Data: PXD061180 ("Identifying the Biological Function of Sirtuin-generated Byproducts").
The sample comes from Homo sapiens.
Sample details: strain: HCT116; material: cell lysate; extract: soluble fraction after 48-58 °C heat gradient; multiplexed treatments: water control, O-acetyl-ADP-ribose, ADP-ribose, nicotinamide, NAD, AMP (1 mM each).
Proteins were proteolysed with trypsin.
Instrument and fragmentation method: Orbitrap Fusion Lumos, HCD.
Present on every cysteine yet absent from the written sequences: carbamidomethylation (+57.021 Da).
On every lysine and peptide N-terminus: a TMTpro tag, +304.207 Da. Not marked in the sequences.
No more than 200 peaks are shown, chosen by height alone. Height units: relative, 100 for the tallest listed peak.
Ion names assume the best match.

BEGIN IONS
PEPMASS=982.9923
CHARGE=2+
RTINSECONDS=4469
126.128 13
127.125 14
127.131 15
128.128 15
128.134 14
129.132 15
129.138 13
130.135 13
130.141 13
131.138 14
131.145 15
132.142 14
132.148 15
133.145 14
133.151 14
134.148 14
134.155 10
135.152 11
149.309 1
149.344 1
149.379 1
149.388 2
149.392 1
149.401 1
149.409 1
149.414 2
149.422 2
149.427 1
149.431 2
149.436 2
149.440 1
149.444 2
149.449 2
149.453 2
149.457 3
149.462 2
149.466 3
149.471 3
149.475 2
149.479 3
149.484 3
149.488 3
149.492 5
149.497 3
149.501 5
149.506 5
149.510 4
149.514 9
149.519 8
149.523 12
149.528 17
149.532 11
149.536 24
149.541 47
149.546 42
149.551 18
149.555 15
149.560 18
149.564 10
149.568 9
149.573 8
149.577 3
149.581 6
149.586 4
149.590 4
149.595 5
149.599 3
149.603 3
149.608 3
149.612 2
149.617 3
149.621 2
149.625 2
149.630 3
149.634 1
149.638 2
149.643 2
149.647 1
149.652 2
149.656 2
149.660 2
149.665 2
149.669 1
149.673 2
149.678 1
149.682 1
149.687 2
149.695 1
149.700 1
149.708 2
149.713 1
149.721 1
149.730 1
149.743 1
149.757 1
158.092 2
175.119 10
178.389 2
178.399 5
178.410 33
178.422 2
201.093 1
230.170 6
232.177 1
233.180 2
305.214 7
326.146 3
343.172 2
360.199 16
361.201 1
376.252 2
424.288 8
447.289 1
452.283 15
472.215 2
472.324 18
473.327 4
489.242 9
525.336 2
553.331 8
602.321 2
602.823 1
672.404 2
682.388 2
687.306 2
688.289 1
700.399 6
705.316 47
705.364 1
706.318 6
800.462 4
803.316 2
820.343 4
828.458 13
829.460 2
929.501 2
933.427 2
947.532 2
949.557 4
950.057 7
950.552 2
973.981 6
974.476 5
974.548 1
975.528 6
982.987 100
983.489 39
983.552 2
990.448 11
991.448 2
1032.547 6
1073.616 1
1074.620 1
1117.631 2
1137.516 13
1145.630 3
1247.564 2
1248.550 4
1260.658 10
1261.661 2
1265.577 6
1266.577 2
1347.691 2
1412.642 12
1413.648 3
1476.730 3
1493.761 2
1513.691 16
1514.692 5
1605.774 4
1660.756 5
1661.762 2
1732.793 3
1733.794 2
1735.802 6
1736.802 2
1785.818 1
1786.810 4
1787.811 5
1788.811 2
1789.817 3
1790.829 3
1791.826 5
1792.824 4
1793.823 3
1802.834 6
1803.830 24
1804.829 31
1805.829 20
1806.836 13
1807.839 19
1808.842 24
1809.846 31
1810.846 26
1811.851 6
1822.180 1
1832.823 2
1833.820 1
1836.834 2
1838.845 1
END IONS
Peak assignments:
- y1, 175.119
- y3, 360.199
- y4, 489.242
- y6, 705.316
- y7, 820.343
- y8, 933.427
- y9, 990.448
- y10, 1137.516
- y11, 1265.577
- y12, 1412.642
- y13, 1513.691
- b1, 452.283
- b2, 553.331
- b3, 700.399
- b4, 828.458
- b5, 975.528
- b6, 1032.547
- b7, 1145.630
- b8, 1260.658
- b9, 1347.691
- b10, 1476.730
- b11, 1605.774
- y1-NH3, 158.092
- y3-NH3, 343.172
- y4-NH3, 472.215
- y6-H2O, 687.306
- y6-NH3, 688.289
- y7-NH3, 803.316
- y11-H2O, 1247.564
- y11-NH3, 1248.550
- b3-H2O, 682.388
- a1, 424.288
- a2, 525.336
- a3, 672.404
- a4, 800.462
- a5, 947.532
- a7, 1117.631
- precursor-H2O++, 973.981
- precursor++, 982.987
- tag ion, 305.214
- reporter, 126.128
- reporter, 127.125
- reporter, 127.131
- reporter, 128.128
- reporter, 128.134
- reporter, 129.132
- reporter, 129.138
- reporter, 130.135
- reporter, 130.141
- reporter, 131.138
- reporter, 131.145
- reporter, 132.142
- reporter, 132.148
- reporter, 133.145
- reporter, 133.151
- reporter, 134.148
- reporter, 134.155
- reporter, 135.152
- y3 iso1, 361.201
- y6 iso1, 706.318
- b4 iso1, 829.460
- precursor-H2O++ iso1, 974.476
- precursor++ iso1, 983.489
- y9 iso1, 991.448
- b8 iso1, 1261.661
- y11 iso1, 1266.577
- y12 iso1, 1413.648
- y13 iso1, 1514.692
Hits:
  FTFQFGLDSEEGQR (confidence 99%)
Molecular formula: C82[13C]7H130N20[15N]2O28; Mass error: +5.1 ppm; Matched intensity: 47%; Cleavages seen: 12 of 13; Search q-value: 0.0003; From protein: DCN1-like protein 3 (DCUN1D3, Q8IWE4); Residues: 185-198; Taxon: Homo sapiens; Observed mass: 1963.970 Da; Order taken from the database: G12-Q13